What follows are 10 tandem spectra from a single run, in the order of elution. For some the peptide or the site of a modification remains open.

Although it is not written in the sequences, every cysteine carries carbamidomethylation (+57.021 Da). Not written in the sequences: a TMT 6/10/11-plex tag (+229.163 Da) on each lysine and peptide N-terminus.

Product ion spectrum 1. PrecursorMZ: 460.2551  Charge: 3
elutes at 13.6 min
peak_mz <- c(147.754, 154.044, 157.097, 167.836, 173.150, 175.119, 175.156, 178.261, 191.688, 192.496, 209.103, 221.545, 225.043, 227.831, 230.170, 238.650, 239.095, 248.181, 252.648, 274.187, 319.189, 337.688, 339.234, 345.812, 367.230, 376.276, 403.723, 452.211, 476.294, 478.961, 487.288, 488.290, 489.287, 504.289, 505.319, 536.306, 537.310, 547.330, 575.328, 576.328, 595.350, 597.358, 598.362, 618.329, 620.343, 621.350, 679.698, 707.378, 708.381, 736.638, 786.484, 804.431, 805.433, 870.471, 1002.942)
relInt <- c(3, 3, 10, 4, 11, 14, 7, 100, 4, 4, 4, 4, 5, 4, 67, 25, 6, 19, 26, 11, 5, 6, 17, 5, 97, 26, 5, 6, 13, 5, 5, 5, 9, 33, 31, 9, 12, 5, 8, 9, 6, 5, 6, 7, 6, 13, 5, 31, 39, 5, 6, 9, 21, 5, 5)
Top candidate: HHAPSDEK (fairly confident)
Elemental formula: C54[13C]8H97N15[15N]2O18 | Bond coverage: 7 of 7
Peak assignments:
ion	m/z
intact tag	230.17
b2 2+	252.65
a1	339.23
b1	367.23
y1	376.28
a2	476.29
y2-NH3	488.29
b2	504.29
y2	505.32
a3	547.33
b3	575.33
y3	620.34
y4	707.38
y5	804.43

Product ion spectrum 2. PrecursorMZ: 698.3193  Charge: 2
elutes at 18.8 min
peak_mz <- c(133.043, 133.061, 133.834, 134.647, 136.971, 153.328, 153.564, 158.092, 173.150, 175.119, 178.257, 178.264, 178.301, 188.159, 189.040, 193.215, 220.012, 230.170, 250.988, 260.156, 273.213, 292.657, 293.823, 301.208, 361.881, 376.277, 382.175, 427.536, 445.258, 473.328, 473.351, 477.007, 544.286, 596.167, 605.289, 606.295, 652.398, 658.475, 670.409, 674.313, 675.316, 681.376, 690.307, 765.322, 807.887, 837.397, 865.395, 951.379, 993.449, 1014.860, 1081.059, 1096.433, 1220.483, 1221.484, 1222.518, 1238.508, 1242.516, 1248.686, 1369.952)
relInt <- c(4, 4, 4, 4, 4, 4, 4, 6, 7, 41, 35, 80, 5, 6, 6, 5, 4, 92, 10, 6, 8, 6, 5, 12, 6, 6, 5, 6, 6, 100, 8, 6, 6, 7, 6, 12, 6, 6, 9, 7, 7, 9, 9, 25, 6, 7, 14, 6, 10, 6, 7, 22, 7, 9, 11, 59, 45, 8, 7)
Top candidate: ASGCCVQNDR (leaning)
Peak assignments:
ion	m/z
immonium C(cam)	133.04
y1-NH3	158.09
y1	175.12
intact tag	230.17
a1	273.21
b1	301.21
b3	445.26
b4	605.29
b5	765.32
y7	951.38

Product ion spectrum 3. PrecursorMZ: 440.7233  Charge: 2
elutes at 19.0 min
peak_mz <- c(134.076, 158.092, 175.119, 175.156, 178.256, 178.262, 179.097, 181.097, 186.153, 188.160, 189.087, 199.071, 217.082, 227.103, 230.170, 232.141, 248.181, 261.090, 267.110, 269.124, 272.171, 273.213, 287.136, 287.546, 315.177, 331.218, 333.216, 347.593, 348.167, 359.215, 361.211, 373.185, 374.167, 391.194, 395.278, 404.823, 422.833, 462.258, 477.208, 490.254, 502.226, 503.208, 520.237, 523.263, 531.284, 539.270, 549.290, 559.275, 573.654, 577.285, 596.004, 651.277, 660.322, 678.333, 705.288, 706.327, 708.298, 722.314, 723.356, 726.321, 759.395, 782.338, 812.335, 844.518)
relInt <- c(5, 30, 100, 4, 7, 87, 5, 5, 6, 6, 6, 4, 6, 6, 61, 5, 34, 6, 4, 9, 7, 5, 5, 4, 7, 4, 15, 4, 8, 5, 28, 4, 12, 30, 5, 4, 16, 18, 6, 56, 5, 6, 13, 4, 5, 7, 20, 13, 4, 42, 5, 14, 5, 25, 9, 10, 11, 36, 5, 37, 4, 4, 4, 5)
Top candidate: unidentified

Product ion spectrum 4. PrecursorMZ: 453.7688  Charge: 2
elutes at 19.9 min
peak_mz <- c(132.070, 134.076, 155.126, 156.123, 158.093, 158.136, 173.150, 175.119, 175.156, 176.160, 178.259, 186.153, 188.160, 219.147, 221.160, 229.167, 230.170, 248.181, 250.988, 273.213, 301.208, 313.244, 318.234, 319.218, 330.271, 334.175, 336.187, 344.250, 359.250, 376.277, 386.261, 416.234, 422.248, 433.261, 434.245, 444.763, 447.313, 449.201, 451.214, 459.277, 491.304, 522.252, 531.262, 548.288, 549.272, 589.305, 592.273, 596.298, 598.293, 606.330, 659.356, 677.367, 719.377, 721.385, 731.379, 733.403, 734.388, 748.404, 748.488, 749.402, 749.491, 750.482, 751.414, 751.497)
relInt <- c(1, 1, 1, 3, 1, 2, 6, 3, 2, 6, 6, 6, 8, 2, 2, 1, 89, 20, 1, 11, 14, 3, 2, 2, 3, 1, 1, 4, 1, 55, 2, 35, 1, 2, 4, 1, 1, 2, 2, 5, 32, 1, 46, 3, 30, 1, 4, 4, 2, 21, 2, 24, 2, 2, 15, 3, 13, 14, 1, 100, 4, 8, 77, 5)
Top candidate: unidentified

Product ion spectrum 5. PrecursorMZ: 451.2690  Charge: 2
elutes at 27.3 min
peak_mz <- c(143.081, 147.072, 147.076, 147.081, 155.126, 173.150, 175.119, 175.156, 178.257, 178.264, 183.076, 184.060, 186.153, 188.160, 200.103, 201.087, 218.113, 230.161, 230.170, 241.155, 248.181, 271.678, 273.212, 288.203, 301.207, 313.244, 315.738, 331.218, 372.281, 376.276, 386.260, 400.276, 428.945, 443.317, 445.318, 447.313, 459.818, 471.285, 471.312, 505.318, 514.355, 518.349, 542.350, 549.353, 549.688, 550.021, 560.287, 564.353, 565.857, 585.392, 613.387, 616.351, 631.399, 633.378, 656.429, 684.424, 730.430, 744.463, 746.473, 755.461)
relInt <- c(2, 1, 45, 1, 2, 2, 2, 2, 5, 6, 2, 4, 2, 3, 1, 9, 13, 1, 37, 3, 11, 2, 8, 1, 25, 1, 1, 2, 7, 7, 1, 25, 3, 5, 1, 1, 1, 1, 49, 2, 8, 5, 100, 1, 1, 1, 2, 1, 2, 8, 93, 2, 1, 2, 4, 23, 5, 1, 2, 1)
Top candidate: AVAAAAAQ (fairly confident)
Elemental formula: C36[13C]4H69N10[15N]O12 | Bond coverage: 7 of 7
Peak assignments:
ion	m/z
int. AA	143.08
y1	147.08
y2-H2O	200.10
y2-NH3	201.09
y2	218.11
intact tag	230.17
a1	273.21
b1	301.21
a2	372.28
b2	400.28
a3	443.32
b3	471.31
a4	514.36
b4	542.35
a5	585.39
b5	613.39
a6	656.43
b6	684.42
b7	755.46

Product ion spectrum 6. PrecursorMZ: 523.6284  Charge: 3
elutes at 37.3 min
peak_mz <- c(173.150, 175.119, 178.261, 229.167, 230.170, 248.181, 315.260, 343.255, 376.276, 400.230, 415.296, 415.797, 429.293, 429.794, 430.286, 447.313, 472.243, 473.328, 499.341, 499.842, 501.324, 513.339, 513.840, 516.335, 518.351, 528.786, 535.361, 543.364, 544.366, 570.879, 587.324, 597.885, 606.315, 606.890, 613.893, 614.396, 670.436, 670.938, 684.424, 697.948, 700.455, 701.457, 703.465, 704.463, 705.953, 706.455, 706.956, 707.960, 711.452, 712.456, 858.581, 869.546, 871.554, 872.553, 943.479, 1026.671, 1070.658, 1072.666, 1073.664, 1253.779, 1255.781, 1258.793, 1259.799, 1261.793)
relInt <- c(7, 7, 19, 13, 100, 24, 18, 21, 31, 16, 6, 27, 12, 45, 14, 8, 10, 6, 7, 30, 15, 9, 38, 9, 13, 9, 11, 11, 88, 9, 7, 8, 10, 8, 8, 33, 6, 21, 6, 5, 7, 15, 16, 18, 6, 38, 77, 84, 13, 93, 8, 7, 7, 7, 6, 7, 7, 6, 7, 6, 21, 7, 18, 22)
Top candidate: REGGGEAGLLPGAR (tentative)
Peak assignments:
ion	m/z
y1	175.12
intact tag	230.17
y4	400.23
b8 2+	472.24
b9 2+	528.79
b8	943.48
Likely co-fragmented peptide: LSAKPAPAK, charge 3, m/z 524.01; its peaks: y1 376.28, b2 430.29, y2 447.31, b3 501.32, y3 544.37, y5 712.46, b4 858.58, b6 1026.67

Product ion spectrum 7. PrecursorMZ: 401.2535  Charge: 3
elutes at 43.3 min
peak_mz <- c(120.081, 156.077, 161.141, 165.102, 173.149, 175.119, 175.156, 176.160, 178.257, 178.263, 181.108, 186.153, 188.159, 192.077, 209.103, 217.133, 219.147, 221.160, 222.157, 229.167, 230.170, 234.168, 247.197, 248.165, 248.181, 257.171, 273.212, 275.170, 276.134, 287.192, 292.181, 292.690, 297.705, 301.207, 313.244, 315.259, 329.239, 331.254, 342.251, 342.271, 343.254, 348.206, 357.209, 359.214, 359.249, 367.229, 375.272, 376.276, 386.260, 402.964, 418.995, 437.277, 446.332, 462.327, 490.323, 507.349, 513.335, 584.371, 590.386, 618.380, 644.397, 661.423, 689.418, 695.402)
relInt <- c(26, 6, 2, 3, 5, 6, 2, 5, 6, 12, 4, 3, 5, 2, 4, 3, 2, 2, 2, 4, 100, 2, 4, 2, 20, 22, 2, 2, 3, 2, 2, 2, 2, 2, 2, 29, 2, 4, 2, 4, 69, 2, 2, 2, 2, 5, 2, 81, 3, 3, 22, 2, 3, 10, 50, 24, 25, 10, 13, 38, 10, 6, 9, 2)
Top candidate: none found

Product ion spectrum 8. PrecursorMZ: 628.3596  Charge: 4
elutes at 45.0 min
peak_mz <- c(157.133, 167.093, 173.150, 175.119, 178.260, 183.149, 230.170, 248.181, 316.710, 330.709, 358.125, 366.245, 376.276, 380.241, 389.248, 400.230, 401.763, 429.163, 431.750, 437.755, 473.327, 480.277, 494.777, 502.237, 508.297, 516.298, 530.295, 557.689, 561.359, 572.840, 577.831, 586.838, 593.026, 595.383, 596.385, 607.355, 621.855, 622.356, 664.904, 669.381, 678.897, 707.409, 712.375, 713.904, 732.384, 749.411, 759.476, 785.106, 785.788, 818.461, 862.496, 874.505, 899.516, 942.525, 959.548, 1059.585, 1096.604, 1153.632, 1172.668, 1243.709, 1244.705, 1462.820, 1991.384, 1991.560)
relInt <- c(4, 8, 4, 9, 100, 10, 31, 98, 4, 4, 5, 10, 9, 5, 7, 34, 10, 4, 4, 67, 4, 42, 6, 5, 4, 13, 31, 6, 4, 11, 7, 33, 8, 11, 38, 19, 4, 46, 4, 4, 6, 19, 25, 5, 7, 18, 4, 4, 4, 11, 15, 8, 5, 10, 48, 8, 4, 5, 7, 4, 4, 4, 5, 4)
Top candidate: unassigned

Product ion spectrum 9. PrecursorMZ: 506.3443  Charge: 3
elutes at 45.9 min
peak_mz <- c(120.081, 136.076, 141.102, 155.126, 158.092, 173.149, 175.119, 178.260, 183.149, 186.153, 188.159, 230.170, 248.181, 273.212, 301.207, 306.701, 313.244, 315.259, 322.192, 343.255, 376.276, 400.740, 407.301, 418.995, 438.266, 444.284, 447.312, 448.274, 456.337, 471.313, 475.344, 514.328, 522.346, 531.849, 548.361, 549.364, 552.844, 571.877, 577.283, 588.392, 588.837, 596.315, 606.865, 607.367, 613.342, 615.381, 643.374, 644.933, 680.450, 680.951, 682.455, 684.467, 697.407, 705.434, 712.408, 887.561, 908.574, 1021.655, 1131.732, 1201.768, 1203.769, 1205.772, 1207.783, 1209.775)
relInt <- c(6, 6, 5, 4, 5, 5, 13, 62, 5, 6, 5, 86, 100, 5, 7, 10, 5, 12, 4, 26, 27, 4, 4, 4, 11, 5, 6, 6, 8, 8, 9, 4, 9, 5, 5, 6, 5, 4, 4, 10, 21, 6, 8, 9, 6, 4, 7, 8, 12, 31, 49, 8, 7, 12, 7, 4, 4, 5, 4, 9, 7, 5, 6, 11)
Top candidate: unidentified

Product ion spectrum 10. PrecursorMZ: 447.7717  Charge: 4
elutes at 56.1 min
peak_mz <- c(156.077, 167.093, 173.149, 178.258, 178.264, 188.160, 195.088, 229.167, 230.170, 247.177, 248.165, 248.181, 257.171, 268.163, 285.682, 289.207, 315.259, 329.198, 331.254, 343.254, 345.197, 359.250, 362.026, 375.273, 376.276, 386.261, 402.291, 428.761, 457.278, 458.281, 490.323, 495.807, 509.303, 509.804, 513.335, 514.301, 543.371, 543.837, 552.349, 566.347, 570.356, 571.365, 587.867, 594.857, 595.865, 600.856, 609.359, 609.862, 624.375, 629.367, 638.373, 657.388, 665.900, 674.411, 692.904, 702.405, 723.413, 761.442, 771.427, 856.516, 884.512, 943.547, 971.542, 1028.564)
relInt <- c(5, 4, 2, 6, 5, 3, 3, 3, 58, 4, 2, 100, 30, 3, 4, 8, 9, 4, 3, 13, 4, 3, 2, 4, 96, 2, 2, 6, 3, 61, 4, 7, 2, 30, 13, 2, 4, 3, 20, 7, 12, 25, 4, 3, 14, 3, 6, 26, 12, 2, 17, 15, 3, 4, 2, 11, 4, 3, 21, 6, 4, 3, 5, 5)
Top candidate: LDSMKELHK (tentative)
Peak assignments:
ion	m/z
intact tag	230.17
y2 2+	257.17
a1	315.26
b1	343.25
y1-NH3	359.25
y1	376.28
b2	458.28
y2	513.34
b7-H2O 2+	629.37
b7 2+	638.37
y7-NH3 2+	657.39
y7 2+	665.90
y8 2+	723.41

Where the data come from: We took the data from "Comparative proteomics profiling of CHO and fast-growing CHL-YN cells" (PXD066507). The biological source of the sample is Cricetulus griseus. RIPA lysis, DTT/iodoacetamide, SP3 cleanup, on-bead trypsin digestion, TMT10plex labelling, pooling, basic reversed-phase fractionation into 24 fractions; nanoLC C18 90 min gradient, Orbitrap Fusion Lumos, data-dependent top-15 HCD MS2. Sample details: tmt channels: CHO-K1-IgG cells, CHL-YN-IgG cells, lung tissue (triplicates); fraction: 23. The sample was digested using trypsin. Acquired on Orbitrap Fusion Lumos with HCD.